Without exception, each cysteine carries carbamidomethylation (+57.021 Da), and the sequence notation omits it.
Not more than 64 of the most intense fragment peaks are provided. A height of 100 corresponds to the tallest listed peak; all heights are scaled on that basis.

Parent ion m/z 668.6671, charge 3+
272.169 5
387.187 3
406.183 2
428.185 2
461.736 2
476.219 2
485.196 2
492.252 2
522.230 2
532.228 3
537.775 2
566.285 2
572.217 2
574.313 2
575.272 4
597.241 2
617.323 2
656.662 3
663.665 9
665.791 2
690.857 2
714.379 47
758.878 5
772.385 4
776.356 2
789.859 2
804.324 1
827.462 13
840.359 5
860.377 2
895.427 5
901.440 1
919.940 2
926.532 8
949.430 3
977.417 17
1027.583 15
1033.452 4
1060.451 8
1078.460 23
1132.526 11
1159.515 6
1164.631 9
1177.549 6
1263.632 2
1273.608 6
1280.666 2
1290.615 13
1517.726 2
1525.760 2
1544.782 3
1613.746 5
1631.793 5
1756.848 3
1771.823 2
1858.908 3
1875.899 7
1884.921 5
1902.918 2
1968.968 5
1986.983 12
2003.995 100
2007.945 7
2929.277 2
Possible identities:
- KTCAYTN[+0.9840]HTVLPEALER, probability 98%
Error: +0.6 ppm
Share of listed intensity explained: 68%
Backbone bonds with an ion: 9 of 16
Assignments:
574.31 → y10-NH3 2+
617.32 → y5
690.86 → y12 2+
714.38 → y6
772.39 → y13 2+
827.46 → y7
840.36 → b7
926.53 → y8
977.42 → b8
1027.58 → y9
1060.45 → b9-H2O
1078.46 → b9
1159.52 → b10-H2O
1164.63 → y10
1177.55 → b10
1273.61 → b11-NH3
1290.62 → b11
1525.76 → y13-H2O
1756.85 → y15-H2O
1875.90 → y16
2004.00 → precursor

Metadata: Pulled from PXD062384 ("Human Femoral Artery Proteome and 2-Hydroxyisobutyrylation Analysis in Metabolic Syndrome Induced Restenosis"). Material from Homo sapiens was analysed. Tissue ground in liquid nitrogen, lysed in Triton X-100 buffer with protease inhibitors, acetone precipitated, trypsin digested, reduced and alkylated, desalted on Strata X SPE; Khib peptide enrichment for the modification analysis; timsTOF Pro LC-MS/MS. Protein cleavage by trypsin. The measurements were made on timsTOF Pro. Charge deconvolution was applied to those fragments whose charge was readable.